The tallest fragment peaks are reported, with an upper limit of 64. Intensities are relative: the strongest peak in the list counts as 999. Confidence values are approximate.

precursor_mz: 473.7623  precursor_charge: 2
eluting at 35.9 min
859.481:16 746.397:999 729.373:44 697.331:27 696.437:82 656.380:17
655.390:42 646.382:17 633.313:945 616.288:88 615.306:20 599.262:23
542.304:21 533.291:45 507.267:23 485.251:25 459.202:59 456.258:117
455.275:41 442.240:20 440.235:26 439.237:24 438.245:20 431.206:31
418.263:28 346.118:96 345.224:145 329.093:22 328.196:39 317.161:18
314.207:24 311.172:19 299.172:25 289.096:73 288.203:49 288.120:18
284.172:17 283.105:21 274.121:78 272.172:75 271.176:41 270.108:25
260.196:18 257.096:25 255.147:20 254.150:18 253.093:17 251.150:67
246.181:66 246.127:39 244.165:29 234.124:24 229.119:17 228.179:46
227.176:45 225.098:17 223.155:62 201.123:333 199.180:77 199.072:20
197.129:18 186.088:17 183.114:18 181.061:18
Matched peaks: 183.114 is b2-H2O, 186.088 is int. QG, 199.180 is int. LL-CO, 201.123 is b2, 227.176 is int. LL, 246.127 is int. LC(+57.02)-CO, 271.176 is y2-NH3, 274.121 is int. LC(+57.02), 288.203 is y2, 289.096 is int. C(+57.02)Q, 299.172 is int. QGI, 314.207 is b3, 317.161 is y5++, 328.196 is y3-NH3, 345.224 is y3, 346.118 is int. C(+57.02)QG, 455.275 is y4-H2O, 456.258 is y4-NH3, 459.202 is int. LC(+57.02)QG, 616.288 is y5-NH3, 633.313 is y5, 729.373 is y6-NH3, 746.397 is y6, 859.481 is y7
Peptide call: SLLC(+57.02)QGIR
Probability correct: 99%
Modified residues: carbamidomethylation on C4; Chemical formula: C39H71N13O12S; Calculated mass: 945.5066 Da; Matched intensity: 75%; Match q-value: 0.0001; Source protein: CCR4-NOT transcription complex subunit 1 (LMXM_21_0800, E9AV48); Residues: 973-980; Observed mass: 945.510 Da; Order taken from the database: C4-Q5, I7-R8

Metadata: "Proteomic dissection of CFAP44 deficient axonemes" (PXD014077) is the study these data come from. Sample origin: Leishmania mexicana MHOM/GT/2001/U1103. Sample details: strain: MHOM/GT/2001/U1103 Cas9 T7; material: flagellar skeletons (axonemes) of promastigotes; genotype: parental (Cas9 T7); extract: detergent- and salt-insoluble flagellar skeleton fraction. Enzyme: trypsin. MS/MS on Q Exactive, fragmentation by HCD.